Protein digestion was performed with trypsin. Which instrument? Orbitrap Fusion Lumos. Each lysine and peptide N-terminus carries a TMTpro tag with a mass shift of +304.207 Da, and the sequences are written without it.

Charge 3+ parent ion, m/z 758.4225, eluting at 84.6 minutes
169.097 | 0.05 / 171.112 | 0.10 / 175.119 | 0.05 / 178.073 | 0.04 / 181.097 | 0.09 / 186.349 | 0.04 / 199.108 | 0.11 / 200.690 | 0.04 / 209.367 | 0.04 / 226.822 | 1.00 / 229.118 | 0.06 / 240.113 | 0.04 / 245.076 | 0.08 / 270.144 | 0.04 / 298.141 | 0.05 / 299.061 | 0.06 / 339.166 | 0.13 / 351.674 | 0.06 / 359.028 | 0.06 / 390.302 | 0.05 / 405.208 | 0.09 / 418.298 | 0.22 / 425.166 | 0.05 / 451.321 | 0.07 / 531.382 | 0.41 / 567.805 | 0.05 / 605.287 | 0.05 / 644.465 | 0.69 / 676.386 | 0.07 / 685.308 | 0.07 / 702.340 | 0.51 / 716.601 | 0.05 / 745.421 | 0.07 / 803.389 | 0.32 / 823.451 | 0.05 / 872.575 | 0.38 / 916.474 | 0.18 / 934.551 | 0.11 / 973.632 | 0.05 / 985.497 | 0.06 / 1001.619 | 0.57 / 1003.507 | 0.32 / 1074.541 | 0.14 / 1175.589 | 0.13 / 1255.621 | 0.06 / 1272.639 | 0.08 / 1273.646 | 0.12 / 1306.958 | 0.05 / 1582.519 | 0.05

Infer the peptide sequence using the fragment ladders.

Neutral mass 2272.246 Da (precursor m/z 758.4225, 3+).

y series, read from the C-terminus, starting from water plus a proton (19.018):
y1 175.119: +156.101 = R
y3 405.208: +230.089 = maybe E + T, or M + V; order not shown
y5 605.287: +200.079 = maybe A + E, or C + P; order not shown
y6 702.340: +97.053 = P
y7 803.389: +101.049 = T
y8 916.474: +113.085 = L/I
y9 1003.507: +87.033 = S
y10 1074.541: +71.034 = A
y11 1175.589: +101.048 = T
y12 1272.639: +97.050 = P
Taking the last y ion from MH+ leaves 1000.61 = a gap, left open

b series from the N-terminal end, starting value H+ (1.007):
b1 418.298: +417.291 = L/I with the terminal +304.21
b2 531.382: +113.084 = L/I
b3 644.465: +113.083 = L/I
b5 872.575: +228.110 = maybe D + L/I, or E + V, or M + P; order not shown
b6 1001.619: +129.044 = E

The steps fix LLL{228.110}EPTASLTP{200.079}{230.089}R, where a mass stands for residues that they leave open. Any L could be I.

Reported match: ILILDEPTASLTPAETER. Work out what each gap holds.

228.110 Da is LD, whose residues add up to 228.111.
200.079 Da is AE, whose residues add up to 200.080.
230.089 Da is TE, whose residues add up to 230.090.
The peptide's calculated mass is 2272.249 Da.

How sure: 0.99
Identified fragments: 169.097: int. PA | 171.112: int. PT-CO | 175.119: y1 | 181.097: int. PT-H2O | 199.108: int. PT | 229.118: int. LD | 245.076: int. DE | 270.144: int. PTA | 298.141: int. PAE | 351.674: y6²⁺ | 390.302: a1 | 405.208: y3 | 418.298: b1 | 531.382: b2 | 605.287: y5 | 644.465: b3 | 685.308: y6-NH3 | 702.340: y6 | 803.389: y7 | 872.575: b5 | 916.474: y8 | 985.497: y9-H2O | 1001.619: b6 | 1003.507: y9 | 1074.541: y10 | 1175.589: y11 | 1255.621: y12-NH3 | 1272.639: y12 | 1273.646: y12 isotope